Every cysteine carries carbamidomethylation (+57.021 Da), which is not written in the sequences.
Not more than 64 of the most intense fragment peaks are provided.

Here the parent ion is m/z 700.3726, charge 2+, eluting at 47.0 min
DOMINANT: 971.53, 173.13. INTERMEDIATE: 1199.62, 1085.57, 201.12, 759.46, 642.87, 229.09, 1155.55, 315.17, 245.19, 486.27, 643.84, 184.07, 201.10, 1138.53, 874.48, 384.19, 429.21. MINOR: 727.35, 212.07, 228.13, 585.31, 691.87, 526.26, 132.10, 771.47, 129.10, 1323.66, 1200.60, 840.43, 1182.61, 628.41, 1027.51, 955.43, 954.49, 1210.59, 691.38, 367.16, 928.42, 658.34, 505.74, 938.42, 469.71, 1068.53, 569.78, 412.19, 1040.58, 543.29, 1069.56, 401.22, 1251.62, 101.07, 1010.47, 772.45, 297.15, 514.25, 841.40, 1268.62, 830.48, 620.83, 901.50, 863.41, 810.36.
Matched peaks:
132.10,y1
245.19,y2
628.41,y5
759.46,y6
874.48,y7
971.53,y8
486.27,y8^2
1085.57,y9
543.29,y9^2
1199.62,y10
201.12,b2
315.17,b3
429.21,b4
526.26,b5
928.42,b8
514.25,b9^2
1155.55,b10
297.15,b3-H2O
412.19,b4-NH3
1010.47,b9-NH3
505.74,b9-NH3^2
1138.53,b10-NH3
569.78,b10-NH3^2
1251.62,b11-NH3
173.13,a2
201.10,int. NN-CO
228.13,int. IN
229.09,int. NN
727.35,int. PDMRVQ
101.07,Q immonium
Peptide: SINNPDMRVQIL
Probability correct: 0.99
Close rivals: -
Chemical formula: C59H102N18O19S | Calculated monoisotopic mass: 1398.7289 Da | Precursor error: +1.2 ppm | Backbone bonds with an ion: 10 of 11 | Species: Homo sapiens

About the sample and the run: Taxon: Homo sapiens. These are HCD spectra.